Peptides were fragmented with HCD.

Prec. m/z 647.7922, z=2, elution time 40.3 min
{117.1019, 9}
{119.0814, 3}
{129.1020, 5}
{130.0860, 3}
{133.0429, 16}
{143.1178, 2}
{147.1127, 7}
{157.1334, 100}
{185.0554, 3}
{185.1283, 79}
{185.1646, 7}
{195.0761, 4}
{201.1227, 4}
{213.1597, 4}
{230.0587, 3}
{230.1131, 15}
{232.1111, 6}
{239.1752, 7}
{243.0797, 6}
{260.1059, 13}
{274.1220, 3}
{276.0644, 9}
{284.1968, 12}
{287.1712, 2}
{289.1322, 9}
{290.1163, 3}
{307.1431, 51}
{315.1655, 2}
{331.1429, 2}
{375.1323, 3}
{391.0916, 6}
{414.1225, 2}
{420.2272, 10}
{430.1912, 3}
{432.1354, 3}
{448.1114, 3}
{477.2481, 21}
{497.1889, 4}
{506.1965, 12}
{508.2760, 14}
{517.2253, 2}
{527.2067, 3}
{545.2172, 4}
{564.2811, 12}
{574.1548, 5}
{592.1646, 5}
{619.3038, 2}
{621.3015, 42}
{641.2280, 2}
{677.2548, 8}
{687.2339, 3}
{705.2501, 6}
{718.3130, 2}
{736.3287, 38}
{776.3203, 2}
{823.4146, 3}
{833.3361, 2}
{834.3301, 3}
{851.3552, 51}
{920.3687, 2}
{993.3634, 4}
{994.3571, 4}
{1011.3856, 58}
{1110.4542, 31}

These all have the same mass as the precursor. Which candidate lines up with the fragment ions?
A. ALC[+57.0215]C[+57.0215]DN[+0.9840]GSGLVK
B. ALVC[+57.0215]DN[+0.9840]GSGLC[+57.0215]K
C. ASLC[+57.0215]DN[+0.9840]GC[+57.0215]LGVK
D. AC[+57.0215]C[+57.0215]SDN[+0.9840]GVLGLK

B, peptide ALVC[+57.0215]DN[+0.9840]GSGLC[+57.0215]K.

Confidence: 0.99
Interpreted peaks: 129.1020 y1-H2O | 130.0860 y1-NH3 | 133.0429 Imm-C(cam) | 147.1127 y1 | 157.1334 a2 | 185.1283 b2 | 185.1646 internal LV-CO | 213.1597 internal LV | 232.1111 internal VC[+57.0215]-CO | 260.1059 internal VC[+57.0215] | 274.1220 internal LC[+57.0215] | 276.0644 internal C[+57.0215]D | 284.1968 b3 | 289.1322 y2-H2O | 290.1163 y2-NH3 | 307.1431 y2 | 315.1655 internal GSGL | 331.1429 internal GLC[+57.0215] | 375.1323 internal VC[+57.0215]D | 391.0916 internal C[+57.0215]DN[+0.9840] | 420.2272 y3 | 448.1114 internal C[+57.0215]DN[+0.9840]G | 477.2481 y4 | 497.1889 y9-H2O²⁺ | 506.1965 y9²⁺ | 564.2811 y5 | 621.3015 y6 | 718.3130 y7-H2O | 736.3287 y7 | 834.3301 y8-NH3 | 851.3552 y8 | 994.3571 y9-NH3 | 1011.3856 y9 | 1110.4542 y10